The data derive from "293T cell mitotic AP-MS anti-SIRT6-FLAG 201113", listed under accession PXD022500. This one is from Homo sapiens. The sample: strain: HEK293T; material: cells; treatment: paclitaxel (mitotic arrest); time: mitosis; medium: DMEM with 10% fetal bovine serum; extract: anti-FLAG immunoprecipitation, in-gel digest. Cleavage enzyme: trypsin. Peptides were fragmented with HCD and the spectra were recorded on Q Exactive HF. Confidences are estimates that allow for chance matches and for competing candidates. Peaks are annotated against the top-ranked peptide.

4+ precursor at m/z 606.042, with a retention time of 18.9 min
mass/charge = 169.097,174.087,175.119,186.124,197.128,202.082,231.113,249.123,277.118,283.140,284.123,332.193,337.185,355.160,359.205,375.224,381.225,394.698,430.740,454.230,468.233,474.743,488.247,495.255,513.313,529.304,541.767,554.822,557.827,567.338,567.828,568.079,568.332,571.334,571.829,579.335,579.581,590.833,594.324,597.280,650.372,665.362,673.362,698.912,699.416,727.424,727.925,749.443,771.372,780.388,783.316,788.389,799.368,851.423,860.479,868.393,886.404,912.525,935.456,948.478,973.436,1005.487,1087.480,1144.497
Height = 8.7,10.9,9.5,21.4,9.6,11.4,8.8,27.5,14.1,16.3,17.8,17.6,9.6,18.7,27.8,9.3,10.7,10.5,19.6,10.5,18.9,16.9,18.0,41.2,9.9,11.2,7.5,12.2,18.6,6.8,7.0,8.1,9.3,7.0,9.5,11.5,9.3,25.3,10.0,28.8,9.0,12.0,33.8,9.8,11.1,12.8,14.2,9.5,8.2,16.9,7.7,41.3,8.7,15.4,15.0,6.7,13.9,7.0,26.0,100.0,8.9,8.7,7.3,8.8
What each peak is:
ion	m/z
a2	174.087
b2	202.082
internal PAD	284.123
y3	332.193
internal PADA	355.160
internal PADAV	454.230
y9^2+	474.743
y4	495.255
y5	594.324
y6	665.362
y7	780.388
y8	851.423
y9	948.478
b10	1087.480
Match: NSSYVH[Carbamidomethyl]GGLDSNGKPADAVYGQK [20%] or NSSYVHGGLD[Carbamidomethyl]SNGKPADAVYGQK [5%]